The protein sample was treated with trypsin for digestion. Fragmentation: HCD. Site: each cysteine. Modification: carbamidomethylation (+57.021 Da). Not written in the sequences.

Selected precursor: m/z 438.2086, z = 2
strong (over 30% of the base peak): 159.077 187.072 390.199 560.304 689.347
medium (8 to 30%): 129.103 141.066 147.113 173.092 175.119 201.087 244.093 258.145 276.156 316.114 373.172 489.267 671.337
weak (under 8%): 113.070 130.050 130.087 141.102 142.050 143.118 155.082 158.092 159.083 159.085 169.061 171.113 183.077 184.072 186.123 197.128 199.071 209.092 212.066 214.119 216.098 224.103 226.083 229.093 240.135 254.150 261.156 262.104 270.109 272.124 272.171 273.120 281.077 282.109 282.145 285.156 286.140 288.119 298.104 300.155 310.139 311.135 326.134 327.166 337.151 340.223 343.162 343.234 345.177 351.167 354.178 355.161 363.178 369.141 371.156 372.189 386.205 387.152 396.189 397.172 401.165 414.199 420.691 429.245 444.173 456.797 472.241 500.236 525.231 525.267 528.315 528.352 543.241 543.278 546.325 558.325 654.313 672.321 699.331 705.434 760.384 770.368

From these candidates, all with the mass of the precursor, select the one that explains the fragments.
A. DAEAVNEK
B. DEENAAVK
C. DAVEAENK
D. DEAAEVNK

The answer is DAEAVNEK, option A. Per candidate, the matched b and y ions number 11 for A, 2 for B, 8 for C and 7 for D.

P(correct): 99%
Interpreted peaks: 129.103 -> y1-H2O, 130.087 -> y1-NH3, 143.118 -> internal AV-CO, 147.113 -> y1, 159.077 -> a2, 169.061 -> b2-H2O, 171.113 -> internal AV, 173.092 -> internal AE-CO, 183.077 -> internal AE-H2O, 186.123 -> internal VN-CO, 187.072 -> b2, 201.087 -> internal AE, 214.119 -> internal VN, 216.098 -> internal NE-CO, 226.083 -> internal NE-H2O, 244.093 -> internal NE, 258.145 -> y2-H2O, 272.124 -> internal AEA, 276.156 -> y2, 282.145 -> internal EAV-H2O, 285.156 -> internal AVN, 288.119 -> a3, 298.104 -> b3-H2O, 300.155 -> internal EAV, 316.114 -> b3, 343.162 -> internal VNE, 345.177 -> y6^2+, 369.141 -> b4-H2O, 372.189 -> y3-H2O, 373.172 -> y3-NH3, 387.152 -> b4, 390.199 -> y3, 414.199 -> internal EAVN, 472.241 -> y4-NH3, 489.267 -> y4, 543.278 -> y5-NH3, 560.304 -> y5, 671.337 -> y6-H2O, 672.321 -> y6-NH3, 689.347 -> y6, 760.384 -> y7